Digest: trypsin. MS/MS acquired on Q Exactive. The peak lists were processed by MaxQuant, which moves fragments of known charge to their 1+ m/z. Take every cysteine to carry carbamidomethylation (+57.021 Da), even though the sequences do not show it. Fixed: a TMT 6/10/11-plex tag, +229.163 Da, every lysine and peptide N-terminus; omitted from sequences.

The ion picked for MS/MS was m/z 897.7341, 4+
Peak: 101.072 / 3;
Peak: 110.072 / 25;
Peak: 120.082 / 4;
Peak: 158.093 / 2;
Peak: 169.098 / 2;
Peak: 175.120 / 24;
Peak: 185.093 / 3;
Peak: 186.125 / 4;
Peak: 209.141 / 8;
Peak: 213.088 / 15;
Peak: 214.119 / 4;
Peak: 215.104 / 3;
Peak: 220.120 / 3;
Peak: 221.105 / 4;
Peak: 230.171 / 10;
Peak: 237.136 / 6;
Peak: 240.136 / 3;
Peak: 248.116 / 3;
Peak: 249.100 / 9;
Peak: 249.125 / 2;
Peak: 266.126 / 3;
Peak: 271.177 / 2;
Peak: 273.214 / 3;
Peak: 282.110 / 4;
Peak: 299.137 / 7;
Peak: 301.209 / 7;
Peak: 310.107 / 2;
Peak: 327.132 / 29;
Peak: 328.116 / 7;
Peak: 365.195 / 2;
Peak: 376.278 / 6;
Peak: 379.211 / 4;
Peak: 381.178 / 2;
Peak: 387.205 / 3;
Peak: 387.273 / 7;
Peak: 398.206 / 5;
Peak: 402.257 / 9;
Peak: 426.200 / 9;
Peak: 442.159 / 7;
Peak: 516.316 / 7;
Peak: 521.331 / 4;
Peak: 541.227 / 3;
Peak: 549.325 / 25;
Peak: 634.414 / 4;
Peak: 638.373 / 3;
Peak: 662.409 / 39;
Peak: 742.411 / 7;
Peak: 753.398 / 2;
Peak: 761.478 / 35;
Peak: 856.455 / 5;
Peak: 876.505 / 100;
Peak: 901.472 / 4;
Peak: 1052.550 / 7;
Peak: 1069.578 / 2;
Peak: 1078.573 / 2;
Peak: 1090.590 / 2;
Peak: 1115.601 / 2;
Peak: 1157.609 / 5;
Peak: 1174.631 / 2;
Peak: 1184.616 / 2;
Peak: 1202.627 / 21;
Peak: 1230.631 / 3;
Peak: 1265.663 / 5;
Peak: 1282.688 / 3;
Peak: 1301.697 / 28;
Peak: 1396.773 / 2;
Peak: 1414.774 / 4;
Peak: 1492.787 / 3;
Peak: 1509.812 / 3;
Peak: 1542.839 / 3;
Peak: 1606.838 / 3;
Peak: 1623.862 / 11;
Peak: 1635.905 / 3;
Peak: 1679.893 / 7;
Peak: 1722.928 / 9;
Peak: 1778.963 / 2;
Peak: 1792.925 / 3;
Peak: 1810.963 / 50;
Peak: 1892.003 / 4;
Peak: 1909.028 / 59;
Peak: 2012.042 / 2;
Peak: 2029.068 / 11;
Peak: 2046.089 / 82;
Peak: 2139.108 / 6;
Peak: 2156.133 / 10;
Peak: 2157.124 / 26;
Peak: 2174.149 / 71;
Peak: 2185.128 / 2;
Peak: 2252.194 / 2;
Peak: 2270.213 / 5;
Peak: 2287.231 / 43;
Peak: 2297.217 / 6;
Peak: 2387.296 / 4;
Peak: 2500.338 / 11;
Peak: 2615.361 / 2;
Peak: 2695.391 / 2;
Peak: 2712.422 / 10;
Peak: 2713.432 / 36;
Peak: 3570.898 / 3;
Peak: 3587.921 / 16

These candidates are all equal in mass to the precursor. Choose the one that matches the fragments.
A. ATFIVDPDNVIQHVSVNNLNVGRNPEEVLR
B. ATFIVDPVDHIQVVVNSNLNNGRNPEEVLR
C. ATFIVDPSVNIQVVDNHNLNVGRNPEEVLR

The answer is A. Counting the matched b and y ions gives 29 for A, 14 for B and 16 for C.

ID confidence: high, 99%
Ion assignments:
- 175.12: y1 +R
- 387.27: y3 +VL
- 516.32: y4 +E
- 742.41: y6 +PE
- 856.46: y7 +N
- 1069.58: y9 +GR
- 1282.69: y11 +NV
- 1509.81: y13 +NL
- 1623.86: y14 +N
- 1722.93: y15 +V
- 1909.03: y17 +VS
- 2046.09: y18 +H
- 2174.15: y19 +Q
- 2287.23: y20 +I
- 2500.34: y22 +NV
- 2615.36: y23 +D
- 2712.42: y24 +P
- 301.21: b1 +A
- 402.26: b2 +T
- 549.33: b3 +F
- 662.41: b4 +I
- 761.48: b5 +V
- 876.51: b6 +D
- 1202.63: b9 +PDN
- 1301.70: b10 +V
- 1414.77: b11 +I
- 1542.84: b12 +Q
- 1679.89: b13 +H
- 1778.96: b14 +V
- 158.09: y1-NH3
- 271.18: y2-NH3
- 1052.55: y9-NH3
- 1265.66: y11-NH3
- 1492.79: y13-NH3
- 1606.84: y14-NH3
- 1792.93: y16-NH3
- 1892.00: y17-NH3
- 2029.07: y18-NH3
- 2156.13: y19-H2O
- 2157.12: y19-NH3
- 1078.57: y19-H2O 2+
- 2270.21: y20-NH3
- 2695.39: y24-NH3
- 1184.62: b9-H2O
- 1396.77: b11-H2O
- 273.21: a1
- 521.33: a3
- 634.41: a4
- 1174.63: a9
- 3587.92: precursor
- 185.09: internal DP-CO
- 186.13: internal NV-CO
- 209.14: internal HV-CO
- 213.09: internal DP
- 214.12: internal NV
- 215.10: internal VD
- 237.14: internal HV
- 249.13: internal TF
- 266.13: internal QH
- 327.13: internal PDN
- 328.12: internal DPD
- 365.20: internal QHV
- 379.21: internal IQH
- 426.20: internal PDNV
- 442.16: internal DPDN
- 101.07: imm(Q)
- 110.07: imm(H)
- 120.08: imm(F)
- 230.17: whole tag